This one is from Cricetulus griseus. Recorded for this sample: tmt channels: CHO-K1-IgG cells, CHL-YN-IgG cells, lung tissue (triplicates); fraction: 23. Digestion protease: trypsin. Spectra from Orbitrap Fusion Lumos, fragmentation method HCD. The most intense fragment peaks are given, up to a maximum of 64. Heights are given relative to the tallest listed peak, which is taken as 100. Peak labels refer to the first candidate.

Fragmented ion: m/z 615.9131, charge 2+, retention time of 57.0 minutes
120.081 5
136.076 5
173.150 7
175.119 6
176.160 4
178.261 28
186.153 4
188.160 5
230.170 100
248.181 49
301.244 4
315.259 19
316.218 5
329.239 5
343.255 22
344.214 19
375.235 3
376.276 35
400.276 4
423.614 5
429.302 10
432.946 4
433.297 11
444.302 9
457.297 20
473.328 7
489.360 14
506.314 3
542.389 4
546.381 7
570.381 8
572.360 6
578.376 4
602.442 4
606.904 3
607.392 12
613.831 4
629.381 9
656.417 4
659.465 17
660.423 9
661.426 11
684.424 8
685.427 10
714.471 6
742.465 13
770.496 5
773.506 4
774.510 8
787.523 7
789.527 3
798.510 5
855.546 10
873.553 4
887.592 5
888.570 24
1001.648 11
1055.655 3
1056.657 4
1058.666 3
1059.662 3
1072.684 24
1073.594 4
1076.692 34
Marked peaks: y1 (376.276), y2 (489.360), y3 (602.442), y4 (659.465), y5 (787.523), y6 (888.570), b1 (343.255), b2 (444.302), b3 (572.360), b4 (629.381), b5 (742.465), b6 (855.546), y5-NH3 (770.496), a1 (315.259), a5 (714.471), precursor-H2O++ (606.904), tag ion (230.170)
Top hit: (+229.16)-ITQGLLK(+229.16)
Match confidence: 98%
Matched intensity: 42%
Cleavages seen: 6 of 6